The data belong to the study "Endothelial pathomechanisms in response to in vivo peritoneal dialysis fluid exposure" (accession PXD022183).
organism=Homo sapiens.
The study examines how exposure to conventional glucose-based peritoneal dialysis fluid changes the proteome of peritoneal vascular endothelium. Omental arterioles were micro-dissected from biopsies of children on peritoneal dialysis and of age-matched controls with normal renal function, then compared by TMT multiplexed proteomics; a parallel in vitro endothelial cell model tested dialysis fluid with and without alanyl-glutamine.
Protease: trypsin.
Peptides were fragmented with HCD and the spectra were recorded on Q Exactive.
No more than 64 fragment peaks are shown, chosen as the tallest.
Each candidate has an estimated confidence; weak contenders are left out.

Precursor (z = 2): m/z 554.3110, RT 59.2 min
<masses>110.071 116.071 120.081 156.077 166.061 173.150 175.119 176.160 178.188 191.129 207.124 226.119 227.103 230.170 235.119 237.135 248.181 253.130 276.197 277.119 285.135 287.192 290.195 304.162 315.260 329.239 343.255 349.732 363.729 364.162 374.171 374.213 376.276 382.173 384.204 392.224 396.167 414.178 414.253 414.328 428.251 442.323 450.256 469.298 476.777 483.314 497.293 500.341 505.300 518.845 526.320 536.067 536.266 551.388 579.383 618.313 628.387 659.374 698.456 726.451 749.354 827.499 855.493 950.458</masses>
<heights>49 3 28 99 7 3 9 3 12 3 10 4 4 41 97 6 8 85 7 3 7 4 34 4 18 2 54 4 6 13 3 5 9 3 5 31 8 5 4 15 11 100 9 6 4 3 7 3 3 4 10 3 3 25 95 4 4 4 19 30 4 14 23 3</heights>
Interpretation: [TMT6plex]-LVHFEPH
Estimated confidence: secure, 98%
Could also be: none
Modified residues: a TMT 6/10/11-plex tag on the N-terminus; Calculated mass: 1106.6076 Da; Precursor error: -0.1 ppm; Cleavages seen: 6 of 6; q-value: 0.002; Protein match: Mitochondrial amidoxime-reducing component 1 (MTARC1, Q5VT66); Location: 180-186; Species: Homo sapiens; Order taken from the database: none
Annotation: 442.32 -> b(2), 156.08 -> y(1), 235.12 -> y(2)-H2O, 579.38 -> b(3), 253.13 -> y(2), 343.26 -> b(1), 110.07 -> imm(H), 230.17 -> tag ion, 726.45 -> b(4), 120.08 -> imm(F), 551.39 -> a(3), 855.49 -> b(5), 698.46 -> a(4), 315.26 -> a(1), 414.33 -> a(2), 827.50 -> a(5), 364.16 -> y(3)-H2O, 428.25 -> b(5)++, 396.17 -> int(HFE-H2O), 285.14 -> int(HF), 363.73 -> b(4)++, 237.14 -> int(VH), 384.20 -> int(VHF), 414.18 -> int(HFE), 476.78 -> b(6)++, 227.10 -> int(EP), 277.12 -> int(FE), 374.17 -> int(FEP), 382.17 -> y(3)